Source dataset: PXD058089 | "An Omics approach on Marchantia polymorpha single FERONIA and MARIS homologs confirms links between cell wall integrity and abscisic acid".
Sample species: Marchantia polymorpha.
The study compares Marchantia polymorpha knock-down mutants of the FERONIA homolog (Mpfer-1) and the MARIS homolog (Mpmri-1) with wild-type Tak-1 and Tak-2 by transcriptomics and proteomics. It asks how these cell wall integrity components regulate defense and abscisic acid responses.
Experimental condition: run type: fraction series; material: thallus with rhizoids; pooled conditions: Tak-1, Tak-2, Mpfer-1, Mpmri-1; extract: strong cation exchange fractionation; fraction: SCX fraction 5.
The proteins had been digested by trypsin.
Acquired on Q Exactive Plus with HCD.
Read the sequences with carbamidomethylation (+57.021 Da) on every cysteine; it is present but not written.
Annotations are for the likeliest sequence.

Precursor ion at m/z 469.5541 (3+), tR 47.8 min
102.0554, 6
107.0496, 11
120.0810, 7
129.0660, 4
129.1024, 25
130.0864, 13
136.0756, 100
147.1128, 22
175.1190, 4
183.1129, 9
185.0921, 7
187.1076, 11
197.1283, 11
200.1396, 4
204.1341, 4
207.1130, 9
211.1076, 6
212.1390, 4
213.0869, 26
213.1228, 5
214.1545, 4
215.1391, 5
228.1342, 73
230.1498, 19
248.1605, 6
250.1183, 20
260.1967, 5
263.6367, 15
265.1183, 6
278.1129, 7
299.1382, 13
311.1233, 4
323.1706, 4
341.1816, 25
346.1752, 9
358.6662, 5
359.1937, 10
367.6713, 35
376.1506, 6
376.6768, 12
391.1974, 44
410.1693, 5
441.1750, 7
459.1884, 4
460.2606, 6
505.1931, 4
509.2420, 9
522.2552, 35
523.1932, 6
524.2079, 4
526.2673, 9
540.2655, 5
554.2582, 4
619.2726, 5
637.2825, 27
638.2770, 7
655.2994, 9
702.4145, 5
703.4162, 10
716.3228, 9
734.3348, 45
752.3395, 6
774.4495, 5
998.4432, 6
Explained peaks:
- y1, 147.1128
- y2, 248.1605
- y4, 540.2655
- y6, 752.3395
- y6(2+), 376.6768
- b2, 228.1342
- b3, 391.1974
- b4, 554.2582
- y1-18, 129.1024
- y1-17, 130.0864
- y2-18, 230.1498
- y3-18, 359.1937
- y4-18, 522.2552
- y5-18, 637.2825
- y6-18, 734.3348
- y6-18(2+), 367.6713
- y8-18, 998.4432
- b2-17, 211.1076
- b5-17, 638.2770
- a2, 200.1396
- a4, 526.2673
- PD-28 internal, 185.0921
- PD internal, 213.0869
- NY-28 internal, 250.1183
- YT internal, 265.1183
- NY internal, 278.1129
- PDY internal, 376.1506
- NYY internal, 441.1750
- PDYE internal, 505.1931
- imm E, 102.0554
- imm Y, 136.0756
Leading candidate: LNYYTPDYETK
Match probability: 0.99
Next best: none
Calculated mass: 1405.6402 Da; Error: +0.2 ppm; Matched intensity: 71%; Backbone bonds with an ion: 7 of 10; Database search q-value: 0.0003; Measured neutral mass: 1405.640 Da; Order not fixed by the main ion series: L1-N2, P6-D7, Y8-E9